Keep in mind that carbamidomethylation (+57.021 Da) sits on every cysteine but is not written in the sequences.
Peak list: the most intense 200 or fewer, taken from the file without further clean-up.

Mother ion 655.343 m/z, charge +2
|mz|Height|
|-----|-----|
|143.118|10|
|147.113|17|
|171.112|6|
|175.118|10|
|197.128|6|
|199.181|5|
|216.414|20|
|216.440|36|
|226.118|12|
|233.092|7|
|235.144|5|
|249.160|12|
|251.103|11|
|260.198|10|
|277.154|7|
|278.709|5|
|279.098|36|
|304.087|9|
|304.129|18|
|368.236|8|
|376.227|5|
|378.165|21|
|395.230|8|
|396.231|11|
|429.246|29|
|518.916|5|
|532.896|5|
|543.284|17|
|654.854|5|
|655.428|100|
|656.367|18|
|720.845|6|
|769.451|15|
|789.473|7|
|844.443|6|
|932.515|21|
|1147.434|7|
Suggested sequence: YDVYLINPQGK, probability 0.99
Modified residues: none | Calculated monoisotopic mass: 1308.6714 Da | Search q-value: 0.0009 | Protein: Methyl-CpG-binding protein 2 (MECP2, A0AAA9TXS8) | Location: 176-186 | Protein's organism: Bos taurus | Order taken from the database: Y1-D2, P8-G10
Fragment annotation: 147.113 = y1+, 226.118 = PQ internal, 249.160 = YL-CO internal, 251.103 = a2+, 277.154 = YL internal, 279.098 = b2+, 378.165 = b3+, 429.246 = y4+, 543.284 = y5+, 769.451 = y7+, 932.515 = y8+

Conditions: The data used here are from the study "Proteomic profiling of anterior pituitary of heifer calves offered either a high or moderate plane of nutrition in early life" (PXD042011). The biological material was derived from Bos taurus. Conditions of this sample: material: anterior pituitary; treatment: high plane of nutrition; time: 21 weeks of age. The digest was prepared with trypsin. Setup: Q Exactive HF, HCD.